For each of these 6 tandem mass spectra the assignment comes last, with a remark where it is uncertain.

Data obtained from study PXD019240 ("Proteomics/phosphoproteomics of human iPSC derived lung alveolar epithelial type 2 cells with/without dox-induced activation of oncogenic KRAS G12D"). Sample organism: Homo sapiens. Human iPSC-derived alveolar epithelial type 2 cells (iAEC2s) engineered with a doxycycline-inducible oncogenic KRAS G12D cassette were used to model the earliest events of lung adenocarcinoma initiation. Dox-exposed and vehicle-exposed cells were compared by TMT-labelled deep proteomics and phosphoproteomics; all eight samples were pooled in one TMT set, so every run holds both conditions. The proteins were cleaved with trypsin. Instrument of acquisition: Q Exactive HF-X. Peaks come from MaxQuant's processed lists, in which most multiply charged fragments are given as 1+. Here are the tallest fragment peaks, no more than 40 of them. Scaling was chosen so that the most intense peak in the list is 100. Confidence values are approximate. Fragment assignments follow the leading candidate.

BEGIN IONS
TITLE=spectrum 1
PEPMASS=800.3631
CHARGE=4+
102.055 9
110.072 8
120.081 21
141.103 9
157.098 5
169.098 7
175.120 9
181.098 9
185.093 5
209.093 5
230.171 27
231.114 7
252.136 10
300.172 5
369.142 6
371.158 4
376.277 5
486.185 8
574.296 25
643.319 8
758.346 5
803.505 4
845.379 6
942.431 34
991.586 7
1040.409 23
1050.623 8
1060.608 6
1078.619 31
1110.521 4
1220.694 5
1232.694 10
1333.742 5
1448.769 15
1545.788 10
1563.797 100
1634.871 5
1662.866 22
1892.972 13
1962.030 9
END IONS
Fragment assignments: 102.055 -> imm E, 120.081 -> imm F, 141.103 -> int(PA-28), 157.098 -> int(SP-28), 169.098 -> int(PA), 175.120 -> y1, 185.093 -> int(SP), 230.171 -> tag ion, 371.158 -> int(PGTD), 486.185 -> int(PGTDD), 574.296 -> y5, 643.319 -> y6-98, 758.346 -> y7-98, 803.505 -> b3, 845.379 -> y8-98, 942.431 -> y9-98, 991.586 -> b5, 1040.409 -> y9, 1050.623 -> a6, 1060.608 -> b6-18, 1078.619 -> b6, 1110.521 -> y11-98, 1232.694 -> b8, 1333.742 -> b9, 1448.769 -> b10, 1545.788 -> b11-18, 1563.797 -> b11, 1634.871 -> a12, 1662.866 -> b12, 1892.972 -> b14-98
Proposed peptide: [TMT6plex]-SK[TMT6plex]ETSSPGTDDVFT[Phospho]PAPSDS[Phospho]PSSQR
Posterior probability: 98%
Other contenders: n/a
Elemental formula: C122[13C]8H208N32[15N]2O55P2; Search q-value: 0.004; Source protein: Sodium/hydrogen exchanger 1 (SLC9A1, P19634); Protein positions: 766-790

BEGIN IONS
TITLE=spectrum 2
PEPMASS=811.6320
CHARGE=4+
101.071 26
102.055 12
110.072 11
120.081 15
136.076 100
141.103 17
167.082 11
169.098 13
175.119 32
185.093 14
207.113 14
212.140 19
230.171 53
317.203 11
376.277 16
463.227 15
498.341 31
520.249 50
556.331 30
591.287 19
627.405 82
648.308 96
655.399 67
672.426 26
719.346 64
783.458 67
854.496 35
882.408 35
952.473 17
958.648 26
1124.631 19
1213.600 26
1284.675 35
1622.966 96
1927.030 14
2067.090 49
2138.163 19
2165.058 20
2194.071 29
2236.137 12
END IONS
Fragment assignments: 101.071 -> imm Q, 136.076 -> imm Y, 141.103 -> int(AP-28), 167.082 -> int(PS-18), 169.098 -> int(AP), 175.119 -> y1, 185.093 -> int(PS), 230.171 -> tag ion, 317.203 -> b1, 463.227 -> y5, 520.249 -> y6, 556.331 -> b4-98, 591.287 -> y7, 648.308 -> y8, 655.399 -> b5-98, 719.346 -> y9, 783.458 -> b6-98, 854.496 -> b7-98, 882.408 -> y10, 952.473 -> b7, 1927.030 -> b18-98, 2165.058 -> b20-98, 2194.071 -> y24-98
Proposed peptide: [TMT6plex]-SLGS[Phospho]VQAPSYGARPVSSAAS[Phospho]VYAGAGGSGSR
Posterior probability: 45%
Other contenders: [TMT6plex]-SLGS[Phospho]VQAPS[Phospho]YGARPVSSAASVYAGAGGSGSR (15%); [TMT6plex]-SLGS[Phospho]VQAPSYGARPVSS[Phospho]AASVYAGAGGSGSR (15%); [TMT6plex]-SLGS[Phospho]VQAPSYGARPVS[Phospho]SAASVYAGAGGSGSR (10%)
Source protein: Keratin, type I cytoskeletal 18 (KRT18, P05783); Protein positions: 15-45

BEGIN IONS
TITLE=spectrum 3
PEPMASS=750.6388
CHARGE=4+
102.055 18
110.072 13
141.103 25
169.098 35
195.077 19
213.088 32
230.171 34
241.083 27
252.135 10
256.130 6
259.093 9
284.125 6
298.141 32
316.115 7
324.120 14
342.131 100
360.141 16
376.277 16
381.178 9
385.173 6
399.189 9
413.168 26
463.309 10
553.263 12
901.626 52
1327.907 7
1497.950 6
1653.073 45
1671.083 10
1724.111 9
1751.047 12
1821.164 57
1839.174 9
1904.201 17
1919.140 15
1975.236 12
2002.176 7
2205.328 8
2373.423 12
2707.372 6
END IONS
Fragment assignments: 102.055 -> a1, 141.103 -> int(AP-28), 169.098 -> int(AP), 230.171 -> tag ion, 241.083 -> b2-18, 259.093 -> b2, 298.141 -> int(PAE), 342.131 -> b3-18, 360.141 -> b3, 376.277 -> y1, 399.189 -> int(ETAP), 413.168 -> b4-18, 901.626 -> y4, 1327.907 -> y6-98, 1653.073 -> y9-98, 1724.111 -> y10-98, 1751.047 -> y9, 1821.164 -> y11-98, 1919.140 -> y11, 2002.176 -> y12-98
Proposed peptide: [Acetyl]-SETAPAETAT[Phospho]PAPVEK[TMT6plex]S[Phospho]PAK[TMT6plex]K[TMT6plex]
Posterior probability: 75%
Other contenders: [Acetyl]-SETAPAET[Phospho]ATPAPVEK[TMT6plex]S[Phospho]PAK[TMT6plex]K[TMT6plex] (15%)
Source protein: Histone H1.5 (H1-5, P16401); Protein positions: 2-22

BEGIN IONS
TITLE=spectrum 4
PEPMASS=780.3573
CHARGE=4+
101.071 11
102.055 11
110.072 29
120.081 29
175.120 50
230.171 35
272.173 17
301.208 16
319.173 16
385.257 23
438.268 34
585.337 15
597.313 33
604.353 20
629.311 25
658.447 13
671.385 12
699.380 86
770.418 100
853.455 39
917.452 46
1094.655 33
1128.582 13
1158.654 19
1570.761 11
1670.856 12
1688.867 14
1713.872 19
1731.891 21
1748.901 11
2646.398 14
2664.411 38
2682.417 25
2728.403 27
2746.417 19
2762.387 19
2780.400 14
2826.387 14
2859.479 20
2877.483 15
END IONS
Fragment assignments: 101.071 -> imm Q, 110.072 -> imm H, 120.081 -> imm F, 175.120 -> y1, 230.171 -> tag ion, 301.208 -> b1, 438.268 -> b2, 585.337 -> b3, 597.313 -> y5, 671.385 -> a4, 699.380 -> b4, 770.418 -> b5, 853.455 -> b6-64, 917.452 -> b6, 1128.582 -> b8-64
Proposed peptide: [TMT6plex]-AHFNAM[Oxidation]FQPSS[Phospho]PTRRPGFS[Phospho]PTSHR
Posterior probability: 45%
Other contenders: [TMT6plex]-AHFNAM[Oxidation]FQPS[Phospho]SPTRRPGFS[Phospho]PTSHR (10%); [TMT6plex]-AHFNAM[Oxidation]FQPS[Phospho]S[Phospho]PTRRPGFSPTSHR (10%); [TMT6plex]-AHFNAM[Oxidation]FQPSSPT[Phospho]RRPGFS[Phospho]PTSHR (10%)

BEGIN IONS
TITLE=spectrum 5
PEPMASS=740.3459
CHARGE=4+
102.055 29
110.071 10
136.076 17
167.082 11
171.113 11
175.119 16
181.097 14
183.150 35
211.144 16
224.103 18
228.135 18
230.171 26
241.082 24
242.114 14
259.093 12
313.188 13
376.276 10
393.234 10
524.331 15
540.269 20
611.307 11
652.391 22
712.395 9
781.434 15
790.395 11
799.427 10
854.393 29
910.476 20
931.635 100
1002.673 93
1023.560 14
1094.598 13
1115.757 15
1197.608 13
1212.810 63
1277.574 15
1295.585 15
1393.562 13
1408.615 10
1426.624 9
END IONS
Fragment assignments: 102.055 -> imm E, 110.071 -> imm H, 175.119 -> y1, 224.103 -> int(PSG-18), 228.135 -> int(GVA), 230.171 -> tag ion, 242.114 -> int(PSG), 313.188 -> b3-18(2+), 524.331 -> y4, 652.391 -> y6, 712.395 -> b4-98, 781.434 -> y7, 799.427 -> b5-98, 910.476 -> y8, 1023.560 -> y9, 1094.598 -> y10, 1295.585 -> b9-98, 1393.562 -> b9, 1426.624 -> b10-98
Proposed peptide: [TMT6plex]-RQES[Phospho]SS[Phospho]SLEMPSGVALEEGAHVLR
Posterior probability: 25%
Other contenders: [TMT6plex]-RQES[Phospho]SSS[Phospho]LEMPSGVALEEGAHVLR (20%); [TMT6plex]-RQESS[Phospho]S[Phospho]SLEMPSGVALEEGAHVLR (15%); [TMT6plex]-RQESS[Phospho]SS[Phospho]LEMPSGVALEEGAHVLR (15%)

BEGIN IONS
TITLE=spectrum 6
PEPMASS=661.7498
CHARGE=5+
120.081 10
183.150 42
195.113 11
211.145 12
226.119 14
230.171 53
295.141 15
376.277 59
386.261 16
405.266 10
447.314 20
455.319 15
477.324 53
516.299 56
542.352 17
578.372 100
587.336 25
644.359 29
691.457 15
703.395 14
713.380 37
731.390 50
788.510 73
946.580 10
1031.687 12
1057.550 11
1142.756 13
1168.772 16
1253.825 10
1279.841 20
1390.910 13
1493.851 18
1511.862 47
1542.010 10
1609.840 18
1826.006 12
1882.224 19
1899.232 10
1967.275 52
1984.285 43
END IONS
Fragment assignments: 120.081 -> imm F, 183.150 -> int(PI-28), 211.145 -> int(PI), 226.119 -> int(PQ), 230.171 -> tag ion, 376.277 -> y1, 455.319 -> int(PK[TMT6plex]), 477.324 -> y2, 516.299 -> b3, 578.372 -> y3, 587.336 -> b4, 644.359 -> b5, 691.457 -> y4, 703.395 -> a6, 713.380 -> b6-18, 731.390 -> b6, 788.510 -> y5, 946.580 -> y7, 1057.550 -> b10-98, 1511.862 -> b12-98, 1609.840 -> b12
Proposed peptide: [TMT6plex]-TGQAGSLSGS[Phospho]PK[TMT6plex]PFS[Phospho]PQLSAPITTK[TMT6plex]
Posterior probability: 70%
Other contenders: [TMT6plex]-TGQAGSLS[Phospho]GSPK[TMT6plex]PFS[Phospho]PQLSAPITTK[TMT6plex] (25%)
Source protein: MYND-type zinc finger-containing chromatin reader ZMYND8 (ZMYND8, Q9ULU4); Protein positions: 481-505